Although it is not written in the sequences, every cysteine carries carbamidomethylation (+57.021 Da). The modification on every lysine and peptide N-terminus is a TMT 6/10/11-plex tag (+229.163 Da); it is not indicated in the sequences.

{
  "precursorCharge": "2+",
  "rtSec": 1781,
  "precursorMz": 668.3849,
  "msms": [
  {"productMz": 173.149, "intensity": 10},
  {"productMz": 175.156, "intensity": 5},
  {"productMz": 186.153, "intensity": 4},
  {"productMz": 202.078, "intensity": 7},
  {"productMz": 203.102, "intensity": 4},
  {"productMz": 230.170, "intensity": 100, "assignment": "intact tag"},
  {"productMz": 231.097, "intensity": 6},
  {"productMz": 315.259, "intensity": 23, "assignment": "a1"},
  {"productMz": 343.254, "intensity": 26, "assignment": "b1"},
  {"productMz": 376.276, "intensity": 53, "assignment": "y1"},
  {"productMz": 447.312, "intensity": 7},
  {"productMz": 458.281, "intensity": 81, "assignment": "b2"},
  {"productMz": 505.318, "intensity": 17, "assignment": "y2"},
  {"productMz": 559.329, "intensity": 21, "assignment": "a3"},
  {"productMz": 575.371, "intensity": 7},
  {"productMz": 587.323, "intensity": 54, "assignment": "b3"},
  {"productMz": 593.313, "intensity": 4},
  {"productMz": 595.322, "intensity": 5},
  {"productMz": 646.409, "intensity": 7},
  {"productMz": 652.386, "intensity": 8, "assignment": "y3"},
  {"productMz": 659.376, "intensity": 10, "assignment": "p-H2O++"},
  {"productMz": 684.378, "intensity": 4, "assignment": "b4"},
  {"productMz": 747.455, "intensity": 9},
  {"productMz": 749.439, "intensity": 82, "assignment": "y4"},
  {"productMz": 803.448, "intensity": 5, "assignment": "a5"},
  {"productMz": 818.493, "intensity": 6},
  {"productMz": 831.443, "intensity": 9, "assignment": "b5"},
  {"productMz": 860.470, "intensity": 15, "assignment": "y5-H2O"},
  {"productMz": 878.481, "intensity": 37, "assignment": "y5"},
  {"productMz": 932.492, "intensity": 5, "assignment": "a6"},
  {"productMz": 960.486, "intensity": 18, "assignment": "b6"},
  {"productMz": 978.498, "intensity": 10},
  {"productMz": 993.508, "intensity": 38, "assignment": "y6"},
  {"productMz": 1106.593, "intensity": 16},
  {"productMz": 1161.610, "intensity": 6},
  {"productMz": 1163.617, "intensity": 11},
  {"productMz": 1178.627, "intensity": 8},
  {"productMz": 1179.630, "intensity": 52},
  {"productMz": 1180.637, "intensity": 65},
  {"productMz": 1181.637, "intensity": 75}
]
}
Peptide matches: {"IDEPFEK": "90%"}
Formula: C56[13C]8H100N10[15N]2O18
Precursor error: +4.9 ppm
Intensity explained: 65%
Cleavages seen: 6 of 6
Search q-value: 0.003
Order taken from the database: none

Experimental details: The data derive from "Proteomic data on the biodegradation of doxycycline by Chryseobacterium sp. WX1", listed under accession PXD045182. The origin of the sample is Chryseobacterium sp. P567. The sample: strain: WX1; material: cells; time: 24 h; medium: doxycycline degradation medium. Digestion enzyme: trypsin. Run on Orbitrap Exploris 480, fragmented with HCD.